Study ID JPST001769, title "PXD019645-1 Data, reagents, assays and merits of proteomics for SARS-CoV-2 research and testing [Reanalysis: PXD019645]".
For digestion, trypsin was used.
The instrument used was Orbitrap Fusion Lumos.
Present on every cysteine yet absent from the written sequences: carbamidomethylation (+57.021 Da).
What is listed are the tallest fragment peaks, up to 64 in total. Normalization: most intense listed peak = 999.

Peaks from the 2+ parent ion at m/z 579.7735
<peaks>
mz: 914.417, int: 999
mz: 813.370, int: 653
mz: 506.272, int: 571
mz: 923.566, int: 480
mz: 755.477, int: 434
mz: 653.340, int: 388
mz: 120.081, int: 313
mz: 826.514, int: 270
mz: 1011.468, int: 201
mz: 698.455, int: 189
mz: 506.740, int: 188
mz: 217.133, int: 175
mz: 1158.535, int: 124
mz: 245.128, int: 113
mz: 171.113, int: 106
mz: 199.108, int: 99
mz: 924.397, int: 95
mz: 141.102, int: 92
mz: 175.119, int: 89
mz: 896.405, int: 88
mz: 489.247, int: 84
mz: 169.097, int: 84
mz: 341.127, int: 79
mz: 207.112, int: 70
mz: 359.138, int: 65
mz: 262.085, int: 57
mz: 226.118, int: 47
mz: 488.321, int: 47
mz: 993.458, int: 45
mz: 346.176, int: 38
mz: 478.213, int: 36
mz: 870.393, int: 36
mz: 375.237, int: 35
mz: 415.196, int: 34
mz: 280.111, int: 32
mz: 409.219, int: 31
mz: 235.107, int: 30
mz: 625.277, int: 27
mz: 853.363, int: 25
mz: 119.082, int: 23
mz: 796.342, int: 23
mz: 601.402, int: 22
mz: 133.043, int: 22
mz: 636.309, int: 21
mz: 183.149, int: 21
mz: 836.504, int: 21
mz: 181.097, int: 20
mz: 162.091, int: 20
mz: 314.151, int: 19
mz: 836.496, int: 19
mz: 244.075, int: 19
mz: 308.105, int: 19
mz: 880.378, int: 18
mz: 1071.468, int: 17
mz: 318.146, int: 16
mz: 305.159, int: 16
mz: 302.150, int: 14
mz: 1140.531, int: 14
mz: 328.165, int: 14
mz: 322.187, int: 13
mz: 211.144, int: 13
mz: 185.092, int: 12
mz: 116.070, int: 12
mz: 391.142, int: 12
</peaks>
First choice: FPTCFPSFR
Certainty: secure
PTMs: only the fixed ones
Calculated mass: 1157.5328 Da
Matched intensity: 66%
Bonds covered: 8 of 8
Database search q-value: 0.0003
Measured neutral mass: 1157.532 Da
Order taken from the database: none
Fragment matches: y7 (914.417); y6 (813.370); y4 (506.272); y5 (653.340); immonium F (120.081); y8 (1011.468); a2 (217.133); precursor (1158.535); b2 (245.128); PT-CO internal (171.113); PT internal (199.108); y1 (175.119); y7-H2O (896.405); y4-NH3 (489.247); PTC-H2O internal (341.127); SF-CO internal (207.112); PTC internal (359.138); TC internal (262.085); y8-H2O (993.458); b3 (346.176); CF-CO internal (280.111); y3 (409.219); SF internal (235.107); y6-NH3 (796.342); immonium C(cam) (133.043); y5-NH3 (636.309); PT-H2O internal (181.097); TC-H2O internal (244.075); CF internal (308.105); y2-NH3 (305.159); b3-H2O (328.165); y2 (322.187); PS internal (185.092)